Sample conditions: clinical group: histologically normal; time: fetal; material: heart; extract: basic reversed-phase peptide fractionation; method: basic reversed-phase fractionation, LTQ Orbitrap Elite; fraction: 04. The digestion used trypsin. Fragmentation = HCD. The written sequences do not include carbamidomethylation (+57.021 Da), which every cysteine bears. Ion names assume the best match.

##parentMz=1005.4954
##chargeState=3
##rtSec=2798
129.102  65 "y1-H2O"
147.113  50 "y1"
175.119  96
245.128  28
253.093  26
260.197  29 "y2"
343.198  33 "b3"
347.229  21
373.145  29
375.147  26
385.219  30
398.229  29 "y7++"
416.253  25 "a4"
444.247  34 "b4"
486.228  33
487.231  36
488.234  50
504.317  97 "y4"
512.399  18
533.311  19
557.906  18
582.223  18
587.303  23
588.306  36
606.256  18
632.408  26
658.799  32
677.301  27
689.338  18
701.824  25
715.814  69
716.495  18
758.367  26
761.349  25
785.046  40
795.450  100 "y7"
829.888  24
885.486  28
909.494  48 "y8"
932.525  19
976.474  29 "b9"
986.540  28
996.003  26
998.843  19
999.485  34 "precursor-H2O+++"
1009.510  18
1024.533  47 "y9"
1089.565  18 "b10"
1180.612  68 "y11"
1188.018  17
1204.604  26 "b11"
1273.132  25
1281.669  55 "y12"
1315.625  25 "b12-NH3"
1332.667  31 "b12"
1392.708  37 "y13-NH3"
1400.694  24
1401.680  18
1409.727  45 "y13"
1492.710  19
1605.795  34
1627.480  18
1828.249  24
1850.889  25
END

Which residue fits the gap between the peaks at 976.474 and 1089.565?
With a residue mass of 113.084, leucine or isoleucine (L/I) matches the gap of 113.091.

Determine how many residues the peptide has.
Its length is 27 residues.

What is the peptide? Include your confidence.
N(deam)KVTPNGYTLDQCIQTGVDNPGHPFIK (98%)

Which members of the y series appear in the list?
y1, y2, y4, y7, y8, y9, y11, y12 and y13.